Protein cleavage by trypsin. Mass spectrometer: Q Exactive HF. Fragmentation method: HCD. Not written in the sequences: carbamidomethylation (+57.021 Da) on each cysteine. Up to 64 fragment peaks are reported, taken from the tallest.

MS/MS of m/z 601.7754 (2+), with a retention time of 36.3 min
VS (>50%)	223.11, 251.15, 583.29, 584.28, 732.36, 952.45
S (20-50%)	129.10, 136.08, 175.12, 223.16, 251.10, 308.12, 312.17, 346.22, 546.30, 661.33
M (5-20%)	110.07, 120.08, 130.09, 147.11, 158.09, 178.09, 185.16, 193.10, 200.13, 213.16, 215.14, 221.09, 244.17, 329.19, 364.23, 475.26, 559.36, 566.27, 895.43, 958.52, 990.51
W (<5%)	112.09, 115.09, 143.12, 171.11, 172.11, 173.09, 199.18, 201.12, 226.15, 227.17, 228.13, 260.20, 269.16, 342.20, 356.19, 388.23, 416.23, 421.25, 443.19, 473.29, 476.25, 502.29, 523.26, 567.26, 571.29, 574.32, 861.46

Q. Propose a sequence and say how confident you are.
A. SYGYADASAAAR
Match probability: 99%

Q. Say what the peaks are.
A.
ion	m/z
a(2)	223.11
y(10)	952.45
y(8)	732.36
immonium Y	136.08
y(7)	661.33
y(6)	546.30
y(1)	175.12
b(3)	308.12
b(2)	251.10
y(5)	475.26
YG-CO internal	193.10
y(9)	895.43
YG internal	221.09
y(1)-NH3	158.09
y(4)	388.23
immonium R-NH3	112.09

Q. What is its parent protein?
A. Fibroin heavy chain-like (GEV33_004726, A0A8J6LG41), residues 108 to 119.